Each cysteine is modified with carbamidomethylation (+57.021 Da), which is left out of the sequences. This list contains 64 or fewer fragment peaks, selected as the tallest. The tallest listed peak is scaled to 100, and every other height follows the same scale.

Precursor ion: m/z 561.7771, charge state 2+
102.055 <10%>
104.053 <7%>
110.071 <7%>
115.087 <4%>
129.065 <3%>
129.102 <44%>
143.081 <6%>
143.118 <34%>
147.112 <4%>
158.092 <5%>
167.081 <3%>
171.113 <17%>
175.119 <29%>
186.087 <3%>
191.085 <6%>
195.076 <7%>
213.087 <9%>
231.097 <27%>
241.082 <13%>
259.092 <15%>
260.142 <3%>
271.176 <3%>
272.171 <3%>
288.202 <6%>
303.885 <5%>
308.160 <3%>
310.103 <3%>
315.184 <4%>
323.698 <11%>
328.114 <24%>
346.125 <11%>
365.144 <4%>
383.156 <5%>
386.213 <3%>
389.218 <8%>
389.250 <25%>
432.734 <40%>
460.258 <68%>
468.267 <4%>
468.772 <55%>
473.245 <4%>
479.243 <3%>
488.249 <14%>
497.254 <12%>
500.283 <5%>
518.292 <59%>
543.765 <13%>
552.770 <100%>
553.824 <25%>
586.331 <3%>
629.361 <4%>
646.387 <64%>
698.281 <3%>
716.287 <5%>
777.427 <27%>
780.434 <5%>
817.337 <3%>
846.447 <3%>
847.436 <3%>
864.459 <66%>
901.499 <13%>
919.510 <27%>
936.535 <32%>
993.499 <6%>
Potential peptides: {"EESMKETLR": "confident, 99%"}
Modifications: none
Molecular formula: C45H79N13O18S
Monoisotopic mass: 1121.5387 Da
Precursor mass error: +0.9 ppm
Share of listed intensity explained: 59%
Bond coverage: 8 of 8
Peaks accounted for:
| m/z | ion |
|---|---|
| 175.119 | y1 |
| 288.202 | y2 |
| 389.250 | y3 |
| 518.292 | y4 |
| 646.387 | y5 |
| 323.698 | y5++ |
| 777.427 | y6 |
| 389.218 | y6++ |
| 864.459 | y7 |
| 432.734 | y7++ |
| 993.499 | y8 |
| 497.254 | y8++ |
| 259.092 | b2 |
| 346.125 | b3 |
| 158.092 | y1-NH3 |
| 271.176 | y2-NH3 |
| 500.283 | y4-H2O |
| 629.361 | y5-NH3 |
| 315.184 | y5-NH3++ |
| 846.447 | y7-H2O |
| 847.436 | y7-NH3 |
| 488.249 | y8-H2O++ |
| 241.082 | b2-H2O |
| 328.114 | b3-H2O |
| 716.287 | b6-H2O |
| 817.337 | b7-H2O |
| 102.055 | a1 |
| 231.097 | a2 |
| 552.770 | precursor-H2O++ |
| 260.142 | MK internal |
| 104.053 | Imm-M |

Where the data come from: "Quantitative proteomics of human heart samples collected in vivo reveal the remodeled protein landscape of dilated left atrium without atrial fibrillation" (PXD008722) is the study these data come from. The biological material was derived from Homo sapiens. Sample details: material: right atrium biopsy; clinical group: mitral valve regurgitation; fraction: 6. Enzyme: trypsin. Data were collected with HCD fragmentation on Q Exactive.